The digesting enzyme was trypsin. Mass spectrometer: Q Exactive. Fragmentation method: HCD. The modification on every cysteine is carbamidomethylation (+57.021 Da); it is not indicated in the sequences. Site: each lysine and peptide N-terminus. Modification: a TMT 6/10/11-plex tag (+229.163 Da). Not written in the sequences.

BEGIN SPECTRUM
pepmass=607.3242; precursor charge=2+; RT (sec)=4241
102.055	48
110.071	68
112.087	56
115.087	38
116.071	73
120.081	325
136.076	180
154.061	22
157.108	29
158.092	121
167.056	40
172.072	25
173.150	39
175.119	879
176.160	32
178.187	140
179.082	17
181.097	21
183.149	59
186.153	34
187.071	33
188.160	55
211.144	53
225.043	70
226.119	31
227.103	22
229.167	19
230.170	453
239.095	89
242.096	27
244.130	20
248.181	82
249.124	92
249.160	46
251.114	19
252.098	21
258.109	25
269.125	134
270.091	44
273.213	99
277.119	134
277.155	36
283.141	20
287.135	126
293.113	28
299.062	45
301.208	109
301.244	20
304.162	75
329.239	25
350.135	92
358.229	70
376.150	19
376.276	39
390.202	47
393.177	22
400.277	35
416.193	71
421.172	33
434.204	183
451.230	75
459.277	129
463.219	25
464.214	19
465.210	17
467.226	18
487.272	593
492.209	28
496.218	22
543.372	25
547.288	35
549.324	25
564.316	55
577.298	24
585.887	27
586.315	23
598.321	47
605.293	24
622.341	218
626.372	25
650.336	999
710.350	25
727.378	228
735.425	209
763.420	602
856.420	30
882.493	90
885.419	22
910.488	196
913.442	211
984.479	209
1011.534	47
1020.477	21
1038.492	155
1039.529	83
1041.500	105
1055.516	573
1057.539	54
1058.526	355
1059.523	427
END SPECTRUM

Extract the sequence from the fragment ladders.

The precursor has m/z 607.3242 and charge 2+, which gives a neutral mass of 1212.634 Da.

With water plus a proton (19.018) as the starting point, the y ladder from the C-terminus reads:
y1 175.119: +156.101 = R
y2 304.162: +129.043 = E
y3 451.230: +147.068 = F
y4 564.316: +113.086 = L/I
y5 727.378: +163.062 = Y
y6 856.420: +129.042 = E
y7 913.442: +57.022 = G
Delta (MH+ - last y): 300.20 = A with the terminal +229.16

The b ladder begins at 1.007 (a proton) and is read from the N-terminus:
b1 301.208: +300.201 = A with the terminal +229.16
b2 358.229: +57.021 = G
b3 487.272: +129.043 = E
b4 650.336: +163.064 = Y
b5 763.420: +113.084 = L/I
b6 910.488: +147.068 = F
b7 1039.529: +129.041 = E
The whole peptide (MH+ - H2O) lies 156.10 above the last b ion, matching R

The matched peptide is AGEYIFER, calculated mass 1212.634 Da. Caveat: nothing in these steps tells L from I.

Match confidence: 0.99
Explained peaks:
ion	m/z
y1	175.119
y2	304.162
y3	451.230
y4	564.316
y5	727.378
y6	856.420
y7	913.442
b1	301.208
b2	358.229
b3	487.272
b4	650.336
b5	763.420
b6	910.488
b7	1039.529
y1-H2O	157.108
y1-NH3	158.092
y2-NH3	287.135
y3-NH3	434.204
y4-NH3	547.288
y5-NH3	710.350
a1	273.213
a3	459.277
a4	622.341
a5	735.425
a6	882.493
a7	1011.534
precursor-H2O 2+	598.321
int GE	187.071
int FE-CO	249.124
int YI-CO	249.160
int FE	277.119
int YI	277.155
int EY	293.113
int GEY	350.135
int IFE	390.202
int GEYI	463.219
E immonium	102.055
R-NH3 immonium	112.087
F immonium	120.081
Y immonium	136.076
whole tag	230.170